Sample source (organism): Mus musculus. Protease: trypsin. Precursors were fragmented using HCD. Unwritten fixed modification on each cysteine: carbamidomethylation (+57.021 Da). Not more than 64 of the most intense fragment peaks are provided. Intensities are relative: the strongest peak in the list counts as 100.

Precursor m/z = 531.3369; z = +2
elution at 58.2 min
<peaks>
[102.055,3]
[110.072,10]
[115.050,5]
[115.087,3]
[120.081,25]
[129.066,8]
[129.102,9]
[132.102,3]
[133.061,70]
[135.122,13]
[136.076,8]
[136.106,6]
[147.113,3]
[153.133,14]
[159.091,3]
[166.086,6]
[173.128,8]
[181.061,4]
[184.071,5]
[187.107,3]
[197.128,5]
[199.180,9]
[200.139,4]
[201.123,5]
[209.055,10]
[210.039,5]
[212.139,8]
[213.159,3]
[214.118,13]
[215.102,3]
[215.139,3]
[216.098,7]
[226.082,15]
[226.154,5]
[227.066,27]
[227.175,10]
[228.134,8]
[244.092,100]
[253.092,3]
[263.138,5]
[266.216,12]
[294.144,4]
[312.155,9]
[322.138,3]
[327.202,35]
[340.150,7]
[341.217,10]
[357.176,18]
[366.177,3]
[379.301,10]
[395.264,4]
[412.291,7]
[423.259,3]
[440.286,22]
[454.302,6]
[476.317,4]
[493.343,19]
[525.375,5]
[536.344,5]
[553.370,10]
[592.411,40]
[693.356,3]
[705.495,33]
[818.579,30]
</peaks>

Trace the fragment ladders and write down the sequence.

The precursor's neutral mass is 1060.659 Da, given m/z 531.3369 and charge 2+.

y ladder, starting at 19.018 for water plus a proton, read from the C-terminus:
y1 153.133: +134.115 = K(+6.02)
y2 266.216: +113.083 = L/I
y3 379.301: +113.085 = L/I
y4 493.343: +114.042 = N
y5 592.411: +99.068 = V
y6 705.495: +113.084 = L/I
y7 818.579: +113.084 = L/I
Last y -> MH+ (whole peptide): 243.09 = tentatively D + Q, or E + N, or G + W, order unknown

b ladder from the N-terminus, baseline proton = 1.007:
b2 244.092: +243.085 = tentatively D + Q, or E + N, or G + W, order unknown
b3 357.176: +113.084 = L/I

Result: (243.085 Da)LLVNLLK(+6.02), incomplete where a mass is shown. Each L may be isoleucine.

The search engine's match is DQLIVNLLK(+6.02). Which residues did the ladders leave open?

The gap of 243.085 is DQ, calculated 243.086.
Total: 1060.659 Da calculated, 1060.659 Da from the precursor.

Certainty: 99%
Fragment ions:
mz,ion
153.133,y1
266.216,y2
379.301,y3
493.343,y4
592.411,y5
705.495,y6
818.579,y7
244.092,b2
357.176,b3
135.122,y1-H2O
136.106,y1-NH3
476.317,y4-NH3
226.082,b2-H2O
227.066,b2-NH3
340.150,b3-NH3
216.098,a2
199.180,internal LI-CO
200.139,internal NL-CO
213.159,internal IV
214.118,internal VN
227.175,internal LI
228.134,internal NL
327.202,internal IVN
341.217,internal NLL
440.286,internal LIVN
454.302,internal QLIV